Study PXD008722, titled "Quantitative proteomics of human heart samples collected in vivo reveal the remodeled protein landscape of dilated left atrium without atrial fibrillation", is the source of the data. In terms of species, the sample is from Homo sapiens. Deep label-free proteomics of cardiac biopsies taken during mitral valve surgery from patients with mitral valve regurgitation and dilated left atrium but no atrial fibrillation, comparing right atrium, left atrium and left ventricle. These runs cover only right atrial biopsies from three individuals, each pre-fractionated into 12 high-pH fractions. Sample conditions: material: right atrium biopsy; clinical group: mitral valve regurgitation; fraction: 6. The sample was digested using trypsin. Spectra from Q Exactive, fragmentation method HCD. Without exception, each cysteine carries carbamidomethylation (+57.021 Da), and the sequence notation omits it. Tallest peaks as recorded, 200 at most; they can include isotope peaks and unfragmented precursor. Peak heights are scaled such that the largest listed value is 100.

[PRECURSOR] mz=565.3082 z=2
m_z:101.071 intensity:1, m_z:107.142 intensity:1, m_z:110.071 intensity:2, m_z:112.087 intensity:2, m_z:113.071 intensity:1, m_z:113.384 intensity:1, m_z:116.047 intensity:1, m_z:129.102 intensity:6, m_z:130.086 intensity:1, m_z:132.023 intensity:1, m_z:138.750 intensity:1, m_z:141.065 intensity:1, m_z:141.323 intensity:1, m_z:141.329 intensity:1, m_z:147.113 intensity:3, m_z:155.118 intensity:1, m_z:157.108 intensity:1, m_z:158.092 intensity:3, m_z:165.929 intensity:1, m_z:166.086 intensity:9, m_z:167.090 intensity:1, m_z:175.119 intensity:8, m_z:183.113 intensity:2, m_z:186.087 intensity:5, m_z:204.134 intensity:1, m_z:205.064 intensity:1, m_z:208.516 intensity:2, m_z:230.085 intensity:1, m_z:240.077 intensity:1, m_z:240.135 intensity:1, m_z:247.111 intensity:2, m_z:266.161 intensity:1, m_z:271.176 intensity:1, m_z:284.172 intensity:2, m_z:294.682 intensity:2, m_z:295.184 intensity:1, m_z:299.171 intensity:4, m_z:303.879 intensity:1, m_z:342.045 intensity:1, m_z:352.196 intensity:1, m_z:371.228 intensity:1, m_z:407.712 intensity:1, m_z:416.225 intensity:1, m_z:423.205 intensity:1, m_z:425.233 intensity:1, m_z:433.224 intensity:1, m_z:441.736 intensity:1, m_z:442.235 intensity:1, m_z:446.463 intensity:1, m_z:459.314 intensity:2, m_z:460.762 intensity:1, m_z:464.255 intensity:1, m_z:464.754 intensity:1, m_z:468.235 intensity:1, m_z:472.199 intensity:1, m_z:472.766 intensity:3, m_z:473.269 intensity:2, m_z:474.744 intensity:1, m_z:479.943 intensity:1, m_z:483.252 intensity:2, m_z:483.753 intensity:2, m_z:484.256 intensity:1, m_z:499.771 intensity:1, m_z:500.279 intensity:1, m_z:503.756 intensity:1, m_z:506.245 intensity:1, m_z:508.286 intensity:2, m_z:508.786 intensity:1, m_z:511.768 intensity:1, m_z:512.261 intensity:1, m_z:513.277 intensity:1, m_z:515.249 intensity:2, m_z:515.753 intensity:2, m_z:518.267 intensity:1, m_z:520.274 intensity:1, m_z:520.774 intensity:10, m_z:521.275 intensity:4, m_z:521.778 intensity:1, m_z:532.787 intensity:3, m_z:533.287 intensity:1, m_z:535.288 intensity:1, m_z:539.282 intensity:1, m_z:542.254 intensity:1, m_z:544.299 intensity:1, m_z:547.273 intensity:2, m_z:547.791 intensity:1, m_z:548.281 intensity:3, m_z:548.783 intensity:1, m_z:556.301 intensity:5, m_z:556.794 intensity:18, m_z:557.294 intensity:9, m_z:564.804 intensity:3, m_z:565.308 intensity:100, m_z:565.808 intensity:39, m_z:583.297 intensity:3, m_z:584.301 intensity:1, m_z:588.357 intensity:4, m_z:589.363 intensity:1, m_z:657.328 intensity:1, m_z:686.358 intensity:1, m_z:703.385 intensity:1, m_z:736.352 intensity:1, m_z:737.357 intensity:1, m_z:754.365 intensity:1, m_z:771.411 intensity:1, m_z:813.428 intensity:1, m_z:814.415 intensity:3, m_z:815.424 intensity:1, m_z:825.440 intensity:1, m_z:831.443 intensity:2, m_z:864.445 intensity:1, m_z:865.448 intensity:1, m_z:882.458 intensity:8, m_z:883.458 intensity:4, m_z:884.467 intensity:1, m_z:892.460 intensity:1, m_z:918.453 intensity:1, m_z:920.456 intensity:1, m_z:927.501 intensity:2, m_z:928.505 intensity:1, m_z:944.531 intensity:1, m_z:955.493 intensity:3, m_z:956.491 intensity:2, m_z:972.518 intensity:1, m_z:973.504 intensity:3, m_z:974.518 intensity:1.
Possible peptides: {"NALQDEKRR": "confident, 99%"}
PTMs: none | Formula: C45H80N18O16 | Cleavages seen: 7 of 8 | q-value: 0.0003 | Organism: Homo sapiens | Precursor neutral mass: 1128.602 Da | Order not fixed by the main ion series: K7-R8
Peak annotations: prec^2 565.308, prec^2+i 565.808, prec-NH3^2 556.794, prec-NH3^2+i 557.294, y1 175.119, b2 186.087, prec-H2O^2 556.301, b3 299.171, y4 588.357, a2 158.092, y7^2 472.766, y6-NH3 814.415, b8 955.493, y4^2 294.682, y8^2 508.286, y3 459.314, y6 831.443, y7-NH3 927.501, y7^2+i 473.269, R-NH3 immonium 112.087, b8+i 956.491, y5 703.385, y8^2+i 508.786, y5-NH3 686.358, y6-H2O 813.428, y7-NH3^2 464.255, b5 542.254, y7 944.531, y7-NH3+i 928.505, y8-NH3^2 499.771, y6-NH3+i 815.424, y4^2+i 295.184, y4+i 589.363, Q immonium 101.071, a3 271.176, y6^2 416.225, y1-H2O 157.108, y7-NH3^2+i 464.754, y5^2 352.196, y6-NH3^2 407.712